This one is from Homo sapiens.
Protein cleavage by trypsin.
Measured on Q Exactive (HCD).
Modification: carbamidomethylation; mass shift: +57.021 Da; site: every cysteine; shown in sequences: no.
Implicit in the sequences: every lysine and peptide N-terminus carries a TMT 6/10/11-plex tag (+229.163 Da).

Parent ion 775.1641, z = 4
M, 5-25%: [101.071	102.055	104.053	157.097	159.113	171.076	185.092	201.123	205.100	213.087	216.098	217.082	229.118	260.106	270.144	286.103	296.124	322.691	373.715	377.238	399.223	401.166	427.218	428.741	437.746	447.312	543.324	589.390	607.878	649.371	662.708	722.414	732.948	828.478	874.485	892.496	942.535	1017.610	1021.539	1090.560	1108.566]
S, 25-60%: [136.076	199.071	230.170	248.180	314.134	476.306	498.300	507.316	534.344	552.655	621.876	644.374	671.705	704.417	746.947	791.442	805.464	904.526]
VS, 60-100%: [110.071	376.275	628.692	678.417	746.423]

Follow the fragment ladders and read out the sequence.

The neutral mass is 3096.627 Da for the 4+ precursor at m/z 775.1641.

y series, reading in from the C-terminus, initial value water plus a proton (19.018):
y1 376.275: +357.257 = K(+229.16)
y2 507.316: +131.041 = M
y3 644.374: +137.058 = H
y4 791.442: +147.068 = F
y5 904.526: +113.084 = L/I
y6 1017.610: +113.084 = L/I
MH+ minus the last y ion: 2080.02 = residues left unassigned

Beginning at a proton (1.007), read the b ions from the N-terminus:
b1 377.238: +376.231 = F with the terminal +229.16
b2 476.306: +99.068 = V
b3 589.390: +113.084 = L/I
b4 704.417: +115.027 = D
b5 805.464: +101.047 = T
b6 892.496: +87.032 = S
b7 1021.539: +129.043 = E
b8 1108.566: +87.027 = S

Joining the ladders at b 1108.566 and y 1017.610: 972.47 = residues left unassigned

Combined: FVLDTSES{972.47}LLFHMK. These steps give only the mass of each gap. I and L are not distinguished.

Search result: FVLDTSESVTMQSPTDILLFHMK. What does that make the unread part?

- VTMQSPTDI: calculated 972.459, observed 972.47
Its calculated mass is 3096.628 Da, and the precursor gives 3096.627.

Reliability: 99%
Peak labels: 101.07 (imm(Q)), 102.06 (imm(E)), 104.05 (imm(M)), 110.07 (imm(H)), 230.17 (intact tag), 296.12 (internal PTD-H2O), 314.13 (internal PTD), 322.69 (y3++), 376.28 (y1+), 377.24 (b1+), 401.17 (internal SPTD), 427.22 (internal PTDI), 476.31 (b2+), 507.32 (y2+), 589.39 (b3+), 644.37 (y3+), 704.42 (b4+), 722.41 (y10++), 791.44 (y4+), 805.46 (b5+), 874.49 (b6-H2O+), 892.50 (b6+), 904.53 (y5+), 1017.61 (y6+), 1021.54 (b7+), 1090.56 (b8-H2O+), 1108.57 (b8+)